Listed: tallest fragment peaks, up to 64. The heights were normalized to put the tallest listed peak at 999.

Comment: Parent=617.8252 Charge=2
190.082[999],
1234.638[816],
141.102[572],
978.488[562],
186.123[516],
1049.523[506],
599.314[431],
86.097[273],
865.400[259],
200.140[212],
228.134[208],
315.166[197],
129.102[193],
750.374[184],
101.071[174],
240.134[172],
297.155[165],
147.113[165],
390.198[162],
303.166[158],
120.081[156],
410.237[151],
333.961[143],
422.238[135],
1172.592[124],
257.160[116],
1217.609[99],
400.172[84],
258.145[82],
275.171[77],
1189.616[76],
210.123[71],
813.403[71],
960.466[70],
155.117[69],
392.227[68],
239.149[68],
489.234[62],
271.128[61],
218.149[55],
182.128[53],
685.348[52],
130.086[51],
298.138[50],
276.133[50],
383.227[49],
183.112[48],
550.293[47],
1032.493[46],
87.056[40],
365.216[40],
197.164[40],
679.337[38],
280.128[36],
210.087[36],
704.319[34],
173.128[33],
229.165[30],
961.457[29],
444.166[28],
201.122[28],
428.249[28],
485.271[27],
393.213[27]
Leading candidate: [Carbamidomethyl]-KAIDAEQFQK
P(correct): 65%
Lower-ranked matches: K[Carbamidomethyl]AIDAEQFQK (25%)
The site of the modification is ambiguous.
Assigned peaks for the first candidate: 86.097 immonium L/I, 101.071 immonium Q, 120.081 immonium F, 129.102 y1-18, 130.086 y1-17, 147.113 y1, 186.123 b1, 229.165 a2, 239.149 b2-18, 240.134 b2-17, 257.160 b2, 258.145 y2-17, 275.171 y2, 422.238 y3, 485.271 b4, 550.293 y4, 679.337 y5, 685.348 b6, 750.374 y6, 813.403 b7, 865.400 y7, 960.466 b8, 961.457 y8-17, 978.488 y8, 1032.493 y9-17, 1049.523 y9, 1234.638 parent

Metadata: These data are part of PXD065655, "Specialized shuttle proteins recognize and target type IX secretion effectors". The sample analysed here came from Flavobacterium johnsoniae. Conditions of this sample: strain: CJ1827 (streptomycin-resistant derivative of ATCC 17061); material: cell lysate; medium: Casitone Yeast Extract (CYE); extract: anti-GFP co-immunoprecipitation after DSSO cross-linking. Protease for the digest: trypsin. Instrument = Q Exactive Plus. The software merged each recognised isotope cluster into one peak at charge 1.